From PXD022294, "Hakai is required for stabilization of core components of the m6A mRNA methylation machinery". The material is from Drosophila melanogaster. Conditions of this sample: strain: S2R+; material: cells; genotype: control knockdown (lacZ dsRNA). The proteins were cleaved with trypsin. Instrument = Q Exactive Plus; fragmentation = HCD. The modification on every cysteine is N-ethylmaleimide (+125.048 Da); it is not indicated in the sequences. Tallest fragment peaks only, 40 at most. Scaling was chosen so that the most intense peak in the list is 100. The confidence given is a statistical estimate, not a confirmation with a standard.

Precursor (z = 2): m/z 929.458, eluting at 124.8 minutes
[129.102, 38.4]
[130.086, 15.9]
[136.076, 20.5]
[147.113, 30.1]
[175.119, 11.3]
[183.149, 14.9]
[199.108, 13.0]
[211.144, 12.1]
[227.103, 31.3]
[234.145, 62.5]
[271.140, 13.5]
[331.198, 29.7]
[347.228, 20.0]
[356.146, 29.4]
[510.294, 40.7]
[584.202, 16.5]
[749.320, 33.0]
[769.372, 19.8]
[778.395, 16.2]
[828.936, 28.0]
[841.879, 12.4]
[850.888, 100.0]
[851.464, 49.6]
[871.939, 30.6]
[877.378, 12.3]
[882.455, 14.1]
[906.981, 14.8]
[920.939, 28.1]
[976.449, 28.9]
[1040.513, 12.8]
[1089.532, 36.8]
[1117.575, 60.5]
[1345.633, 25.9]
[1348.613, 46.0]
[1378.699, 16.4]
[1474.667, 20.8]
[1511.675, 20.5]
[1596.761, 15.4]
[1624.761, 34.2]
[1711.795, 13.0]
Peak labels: y1-H2O at 129.102, y1-NH3 at 130.086, imm Y at 136.076, y1 at 147.113, y2 at 234.145, y3 at 347.228, y4 at 510.294, b6 at 749.320, y7 at 769.372, y15²⁺ at 871.939, b7 at 877.378, y8 at 882.455, parent-NH3²⁺ at 920.939, b8 at 976.449, b9 at 1089.532, b12 at 1348.613, b13 at 1511.675, a14 at 1596.761, b14 at 1624.761, b15 at 1711.795
Peptide call: DFNRTDQVLGSDYLSK - high, 90%
Mods: none
Calculated mass: 1856.8905 Da
Intensity explained: 51%
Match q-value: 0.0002
Source protein: LMBR1 domain-containing protein 2 homolog (CG8135, Q8MRQ4)
Residues: 592-607
Organism: Drosophila melanogaster
Precursor neutral mass: 1856.901 Da
Stretches of unproven order: F2-D6, G10-D12
Likely also present: ASPEECPELSTEINSK (2+, m/z 929.92): y7 at 778.395, y10 at 1117.575, y11 at 1345.633, y12 at 1474.667